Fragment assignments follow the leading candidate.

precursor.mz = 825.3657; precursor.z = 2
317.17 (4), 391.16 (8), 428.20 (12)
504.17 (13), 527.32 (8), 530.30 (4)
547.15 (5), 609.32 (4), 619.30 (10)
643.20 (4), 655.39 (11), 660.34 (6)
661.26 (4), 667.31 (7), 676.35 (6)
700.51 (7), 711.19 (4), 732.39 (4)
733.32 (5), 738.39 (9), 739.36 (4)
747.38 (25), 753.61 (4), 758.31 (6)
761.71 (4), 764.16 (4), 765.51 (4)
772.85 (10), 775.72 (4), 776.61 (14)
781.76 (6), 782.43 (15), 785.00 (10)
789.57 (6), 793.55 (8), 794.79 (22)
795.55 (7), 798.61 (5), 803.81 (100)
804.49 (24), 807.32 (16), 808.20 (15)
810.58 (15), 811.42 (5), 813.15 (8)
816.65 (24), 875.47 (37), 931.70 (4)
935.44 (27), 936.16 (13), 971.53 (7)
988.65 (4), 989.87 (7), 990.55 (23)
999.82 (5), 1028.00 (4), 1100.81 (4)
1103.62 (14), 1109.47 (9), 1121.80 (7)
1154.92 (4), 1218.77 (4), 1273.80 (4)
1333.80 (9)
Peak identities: 428.20 [y4], 527.32 [y5], 655.39 [y6], 875.47 [y8], 990.55 [y9], 1103.62 [y10], 1218.77 [y11], 1333.80 [y12], 667.31 [y12^2], 317.17 [b2], 547.15 [b4], 660.34 [b5], 738.39 [y13-18^2], 758.31 [b6-17], 747.38 [a6 or y13^2], 816.65 [prec-18^2]
Proposed peptides: {"[Carbamyl]-LC[Carbamidomethyl]DDLDGYQVSGHK": "80%", "something unlisted": "20%"}
Observed mass: 1648.717 Da

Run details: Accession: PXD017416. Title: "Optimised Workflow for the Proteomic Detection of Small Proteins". Sampled organism(s): Bacillus subtilis subsp. subtilis str. 168. Conditions of this sample: strain: 168 trp+; material: cells; extract: Lys-C digest; method: LTQ Orbitrap Elite, CID. The peptide ions were fragmented by CID. The fragment scans are low resolution (about ±0.5 m/z).